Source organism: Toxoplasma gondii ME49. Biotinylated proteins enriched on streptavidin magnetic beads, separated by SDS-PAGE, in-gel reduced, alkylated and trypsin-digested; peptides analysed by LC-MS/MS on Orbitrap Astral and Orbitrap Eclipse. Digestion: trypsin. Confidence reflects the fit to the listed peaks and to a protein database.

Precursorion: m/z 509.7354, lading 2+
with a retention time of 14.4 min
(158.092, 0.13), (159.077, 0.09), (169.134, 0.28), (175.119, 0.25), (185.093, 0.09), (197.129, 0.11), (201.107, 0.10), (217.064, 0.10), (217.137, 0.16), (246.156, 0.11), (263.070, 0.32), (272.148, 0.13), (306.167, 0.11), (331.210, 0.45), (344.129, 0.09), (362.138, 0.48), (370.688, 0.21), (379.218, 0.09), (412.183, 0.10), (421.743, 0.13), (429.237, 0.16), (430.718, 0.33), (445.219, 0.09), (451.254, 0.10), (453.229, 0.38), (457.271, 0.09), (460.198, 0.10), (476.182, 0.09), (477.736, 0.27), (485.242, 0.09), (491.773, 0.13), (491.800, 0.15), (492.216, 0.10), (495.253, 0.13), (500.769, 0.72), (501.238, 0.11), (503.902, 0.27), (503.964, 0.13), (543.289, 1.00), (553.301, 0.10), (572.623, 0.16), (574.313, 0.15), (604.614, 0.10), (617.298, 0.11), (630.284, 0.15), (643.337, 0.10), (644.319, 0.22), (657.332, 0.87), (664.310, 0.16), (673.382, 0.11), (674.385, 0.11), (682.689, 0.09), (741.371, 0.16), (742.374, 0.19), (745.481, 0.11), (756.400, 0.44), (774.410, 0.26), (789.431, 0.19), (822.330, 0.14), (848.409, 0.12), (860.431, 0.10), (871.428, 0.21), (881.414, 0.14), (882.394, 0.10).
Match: M[Oxidation]DVNPDGVR 99%
Modifications: oxidation on M1; Formula: C40H67N13O16S; Calculated monoisotopic mass: 1017.4549 Da; Precursor error: +1.3 ppm; Share of listed intensity explained: 38%; Backbone bonds with an ion: 6 of 8; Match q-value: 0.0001; Species: Toxoplasma gondii; Residues whose order the peaks leave open: P5-D6, G7-V8
Peak annotations:
| m/z | ion |
|---|---|
| 175.119 | y1 +R |
| 331.210 | y3 +GV |
| 543.289 | y5 +PD |
| 272.148 | y5^2 |
| 657.332 | y6 +N |
| 756.400 | y7 +V |
| 871.428 | y8 +D |
| 263.070 | b2 +M[Oxidation]D |
| 362.138 | b3 +V |
| 476.182 | b4 +N |
| 158.092 | y1-NH3 |
| 344.129 | b3-H2O |
| 412.183 | b4-CH4SO |
| 477.736 | precursor-CH4SO^2 |